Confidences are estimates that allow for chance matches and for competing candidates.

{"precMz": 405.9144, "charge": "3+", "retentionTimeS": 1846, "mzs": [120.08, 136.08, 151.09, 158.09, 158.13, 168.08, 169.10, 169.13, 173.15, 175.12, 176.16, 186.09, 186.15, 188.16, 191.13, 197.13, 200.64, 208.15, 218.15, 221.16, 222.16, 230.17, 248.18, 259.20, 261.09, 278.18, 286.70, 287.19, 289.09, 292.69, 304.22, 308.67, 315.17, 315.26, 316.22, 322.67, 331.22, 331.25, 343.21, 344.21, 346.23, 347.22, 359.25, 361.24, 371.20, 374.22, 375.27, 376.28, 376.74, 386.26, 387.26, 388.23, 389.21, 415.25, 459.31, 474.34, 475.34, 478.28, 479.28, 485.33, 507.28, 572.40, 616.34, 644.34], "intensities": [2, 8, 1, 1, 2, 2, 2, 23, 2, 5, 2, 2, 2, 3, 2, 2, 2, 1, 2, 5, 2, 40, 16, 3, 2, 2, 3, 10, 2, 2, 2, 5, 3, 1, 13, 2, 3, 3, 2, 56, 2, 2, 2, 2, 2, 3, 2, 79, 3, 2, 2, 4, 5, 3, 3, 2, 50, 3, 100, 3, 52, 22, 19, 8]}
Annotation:
376.28 → y1 +K[+229.1629]
475.34 → y2 +V
572.40 → y3 +P
286.70 → y3++
287.19 → b1 +[+229.1629]-G
344.21 → b2 +G
507.28 → b3 +Y
644.34 → b4 +H
322.67 → b4++
359.25 → y1-NH3
259.20 → a1
316.22 → a2
479.28 → a3
616.34 → a4
169.13 → int(PV-CO)
197.13 → int(PV)
136.08 → Y immonium
230.17 → tag ion
First choice: [+229.1629]-GGYHPVK[+229.1629] (prob. 0.99)
Molecular formula: C51[13C]8H92N12[15N]2O13 | Theoretical neutral mass: 1214.7177 Da | Explained intensity: 80% | Cleavages seen: 6 of 6 | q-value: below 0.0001 | Species: Mus musculus | Measured neutral mass: 1214.721 Da | Residues whose order the peaks leave open: none

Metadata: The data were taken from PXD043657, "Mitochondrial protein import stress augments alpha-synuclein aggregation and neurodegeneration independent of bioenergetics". The specimen is from Mus musculus. The peptides result from digestion with trypsin. The instrument used was Orbitrap Fusion Lumos.